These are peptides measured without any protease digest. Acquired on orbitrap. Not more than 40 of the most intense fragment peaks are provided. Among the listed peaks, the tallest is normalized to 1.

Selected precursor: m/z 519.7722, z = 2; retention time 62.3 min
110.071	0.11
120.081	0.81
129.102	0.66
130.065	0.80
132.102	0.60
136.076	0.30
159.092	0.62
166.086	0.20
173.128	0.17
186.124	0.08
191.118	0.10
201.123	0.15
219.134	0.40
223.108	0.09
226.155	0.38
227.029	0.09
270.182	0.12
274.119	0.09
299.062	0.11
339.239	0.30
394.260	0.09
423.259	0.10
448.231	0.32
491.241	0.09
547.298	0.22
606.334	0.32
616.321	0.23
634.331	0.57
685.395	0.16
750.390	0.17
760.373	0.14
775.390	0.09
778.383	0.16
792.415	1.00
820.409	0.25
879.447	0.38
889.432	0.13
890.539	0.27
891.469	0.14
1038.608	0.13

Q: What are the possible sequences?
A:
1) RYQVSWSL (confidence 0.99)

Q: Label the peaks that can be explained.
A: y1 132.102, y2 219.134, b3 448.231, b4 547.298, b5 634.331, b6 820.409, y2-H2O 201.123, b5-H2O 616.321, b7-H2O 889.432, a5 606.334, a6 792.415, imm Y 136.076, imm W 159.092

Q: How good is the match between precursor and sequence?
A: Theoretical m/z = 519.7720, thus error = +0.4 ppm.

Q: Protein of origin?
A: Translocon-associated protein subunit delta (SSR4, P51571), residues 85 to 92.

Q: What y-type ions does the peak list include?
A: y1 and y2.

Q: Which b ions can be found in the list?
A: b3, b4, b5 and b6.